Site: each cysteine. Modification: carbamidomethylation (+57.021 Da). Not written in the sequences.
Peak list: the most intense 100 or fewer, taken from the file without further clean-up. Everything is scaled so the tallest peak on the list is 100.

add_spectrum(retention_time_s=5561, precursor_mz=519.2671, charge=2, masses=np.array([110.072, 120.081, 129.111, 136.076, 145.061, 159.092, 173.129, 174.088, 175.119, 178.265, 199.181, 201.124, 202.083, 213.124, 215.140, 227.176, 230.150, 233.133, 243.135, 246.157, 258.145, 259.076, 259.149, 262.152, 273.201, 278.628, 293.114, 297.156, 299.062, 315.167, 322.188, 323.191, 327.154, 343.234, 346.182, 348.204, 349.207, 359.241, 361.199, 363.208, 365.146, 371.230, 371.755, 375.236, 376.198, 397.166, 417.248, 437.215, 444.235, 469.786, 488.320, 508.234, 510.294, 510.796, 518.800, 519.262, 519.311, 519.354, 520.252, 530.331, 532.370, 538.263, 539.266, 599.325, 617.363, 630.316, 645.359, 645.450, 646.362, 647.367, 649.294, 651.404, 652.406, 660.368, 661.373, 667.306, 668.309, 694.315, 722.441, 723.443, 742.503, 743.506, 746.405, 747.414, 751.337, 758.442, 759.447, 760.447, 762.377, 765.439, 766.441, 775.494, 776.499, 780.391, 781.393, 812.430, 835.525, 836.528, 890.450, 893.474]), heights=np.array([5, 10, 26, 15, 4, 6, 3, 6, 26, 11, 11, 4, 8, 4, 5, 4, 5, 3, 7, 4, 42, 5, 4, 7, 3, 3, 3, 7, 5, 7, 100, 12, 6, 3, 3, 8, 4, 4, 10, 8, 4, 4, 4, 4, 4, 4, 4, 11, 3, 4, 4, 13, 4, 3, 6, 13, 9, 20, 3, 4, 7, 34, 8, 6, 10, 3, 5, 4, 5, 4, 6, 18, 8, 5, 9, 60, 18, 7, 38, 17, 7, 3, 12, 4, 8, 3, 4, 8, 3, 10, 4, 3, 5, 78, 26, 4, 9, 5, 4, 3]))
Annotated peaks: y1 at 175.119, y2 at 322.188, y3 at 437.215, y4 at 538.263, y5 at 667.306, y6 at 780.391, y7 at 893.474, b2 at 145.061, b3 at 258.145, b4 at 371.230, y4-H2O at 520.252, y5-H2O at 649.294, y6-H2O at 762.377, a3 at 230.150, a4 at 343.234, int. II-CO at 199.181, int. IE-CO at 215.140, int. II at 227.176, int. IE at 243.135, Imm-F at 120.081, b3 iso1 at 259.149, y2 iso1 at 323.191, y4 iso1 at 539.266, y5 iso1 at 668.309, y6 iso1 at 781.393
Proposed peptide: SGIIETN[Deamidated]FR, firm, 99%
Modified residues: deamidation on N7
Molecular formula: C45H72N12O16
Bonds covered: 7 of 8
Species: Rhizobium etli
Residues the ladder does not order: S1-G2

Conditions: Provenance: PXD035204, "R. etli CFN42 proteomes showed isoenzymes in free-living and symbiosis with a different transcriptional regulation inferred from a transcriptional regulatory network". Sample organism: Rhizobium etli CFN 42. The sample: strain: CFN42; material: free-living cells; setting: free-living culture; time: 6 h growth; medium: minimal medium with ammonium chloride and succinate. Proteolysis: trypsin. Note that the data were acquired on LTQ with HCD fragmentation.